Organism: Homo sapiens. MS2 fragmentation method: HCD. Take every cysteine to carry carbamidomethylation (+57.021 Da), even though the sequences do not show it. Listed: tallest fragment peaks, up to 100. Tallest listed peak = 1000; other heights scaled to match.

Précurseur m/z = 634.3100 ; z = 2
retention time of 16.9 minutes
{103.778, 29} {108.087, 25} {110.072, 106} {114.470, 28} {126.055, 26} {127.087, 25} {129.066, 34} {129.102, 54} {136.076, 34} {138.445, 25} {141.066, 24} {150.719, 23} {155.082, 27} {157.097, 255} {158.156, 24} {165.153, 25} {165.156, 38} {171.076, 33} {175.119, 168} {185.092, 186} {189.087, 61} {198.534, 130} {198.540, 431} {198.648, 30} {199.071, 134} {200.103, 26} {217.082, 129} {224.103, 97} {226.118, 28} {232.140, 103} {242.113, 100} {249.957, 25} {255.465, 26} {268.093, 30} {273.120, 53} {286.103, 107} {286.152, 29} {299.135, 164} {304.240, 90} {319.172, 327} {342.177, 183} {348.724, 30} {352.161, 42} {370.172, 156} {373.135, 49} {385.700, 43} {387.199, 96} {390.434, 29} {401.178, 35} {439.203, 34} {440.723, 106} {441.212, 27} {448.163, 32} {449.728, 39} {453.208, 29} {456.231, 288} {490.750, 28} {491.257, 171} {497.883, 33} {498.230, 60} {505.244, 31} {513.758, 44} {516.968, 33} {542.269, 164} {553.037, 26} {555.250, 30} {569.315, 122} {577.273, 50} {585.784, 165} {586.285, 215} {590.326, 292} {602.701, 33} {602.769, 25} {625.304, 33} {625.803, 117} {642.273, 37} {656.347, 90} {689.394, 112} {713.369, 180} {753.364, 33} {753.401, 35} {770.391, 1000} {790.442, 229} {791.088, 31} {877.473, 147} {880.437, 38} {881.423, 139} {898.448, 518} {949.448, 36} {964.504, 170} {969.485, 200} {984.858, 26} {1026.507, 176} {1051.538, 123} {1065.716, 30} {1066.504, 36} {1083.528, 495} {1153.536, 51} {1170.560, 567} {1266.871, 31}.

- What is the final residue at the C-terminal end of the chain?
  R = arginine.

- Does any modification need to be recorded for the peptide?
  Negative.

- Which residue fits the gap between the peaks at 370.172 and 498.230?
  Gap: 128.058 | Match: glutamine (Q) | Residue mass: 128.059

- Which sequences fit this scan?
  1) PSGGAQGGSIHSGR, probability 99%

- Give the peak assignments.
  175.119 [y1] | 232.140 [y2] | 319.172 [y3] | 456.231 [y4] | 569.315 [y5] | 656.347 [y6] | 713.369 [y7] | 770.391 [y8] | 385.700 [y8(2+)] | 898.448 [y9] | 449.728 [y9(2+)] | 969.485 [y10] | 1026.507 [y11] | 513.758 [y11(2+)] | 1083.528 [y12] | 542.269 [y12(2+)] | 1170.560 [y13] | 585.784 [y13(2+)] | 185.092 [b2] | 242.113 [b3] | 299.135 [b4] | 370.172 [b5] | 498.230 [b6] | 555.250 [b7] | 949.448 [b11] | 439.203 [y4-17] | 753.364 [y8-17] | 880.437 [y9-18] | 881.423 [y9-17] | 440.723 [y9-18(2+)] | 441.212 [y9-17(2+)] | 505.244 [y11-17(2+)] | 1066.504 [y12-17] | 1153.536 [y13-17] | 577.273 [y13-17(2+)] | 224.103 [b3-18] | 352.161 [b5-18] | 157.097 [a2] | 342.177 [a5] | 625.304 [p-18(2+)] | 625.803 [p-17(2+)] | 129.066 [GA internal] | 200.103 [AQ internal] | 273.120 [SGGA internal] | 110.072 [immonium H] | 586.285 [y13(2+) 13C]

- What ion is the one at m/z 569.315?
  At m/z 569.315 the ion is y5, which denotes the last 5 residues (IHSGR), charge 1+.

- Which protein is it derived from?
  Sulfiredoxin-1 (SRXN1, Q9BYN0), residues 24 to 37.

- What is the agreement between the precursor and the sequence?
  A theoretical m/z of 634.3105 puts the error at -0.8 ppm.